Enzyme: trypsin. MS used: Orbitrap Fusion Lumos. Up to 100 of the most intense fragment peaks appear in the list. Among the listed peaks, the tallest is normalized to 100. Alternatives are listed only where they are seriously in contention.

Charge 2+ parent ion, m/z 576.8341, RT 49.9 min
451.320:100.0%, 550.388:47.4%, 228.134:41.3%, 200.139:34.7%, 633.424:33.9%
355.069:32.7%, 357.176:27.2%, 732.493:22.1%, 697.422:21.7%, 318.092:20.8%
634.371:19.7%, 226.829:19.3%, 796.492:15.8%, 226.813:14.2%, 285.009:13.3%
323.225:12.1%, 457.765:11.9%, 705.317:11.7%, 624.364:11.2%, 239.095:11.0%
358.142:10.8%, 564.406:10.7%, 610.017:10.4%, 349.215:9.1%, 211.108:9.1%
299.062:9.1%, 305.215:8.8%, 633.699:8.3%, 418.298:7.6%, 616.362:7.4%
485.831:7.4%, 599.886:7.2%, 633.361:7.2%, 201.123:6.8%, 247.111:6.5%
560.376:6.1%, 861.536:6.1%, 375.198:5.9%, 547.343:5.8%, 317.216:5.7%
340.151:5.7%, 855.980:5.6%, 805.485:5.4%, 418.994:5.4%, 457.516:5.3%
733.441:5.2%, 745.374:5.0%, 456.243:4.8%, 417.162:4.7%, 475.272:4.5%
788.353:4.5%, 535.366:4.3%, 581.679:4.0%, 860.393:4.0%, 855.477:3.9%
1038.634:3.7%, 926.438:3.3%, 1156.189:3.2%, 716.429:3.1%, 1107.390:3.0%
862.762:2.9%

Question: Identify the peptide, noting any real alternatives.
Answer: NLEVM[Oxidation]VK[TMTpro]
How sure: almost certain

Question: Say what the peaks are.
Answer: y1 (451.320) | y2 (550.388) | b2 (228.134) | a2 (200.139) | y3-CH4SO (633.424) | b3 (357.176) | y4-CH4SO (732.493) | y3 (697.422) | y4 (796.492) | b2-NH3 (211.108) | intact tag (305.215) | internal VM[Oxidation] (247.111) | y5-CH4SO (861.536) | b3-NH3 (340.151) | b4 (456.243)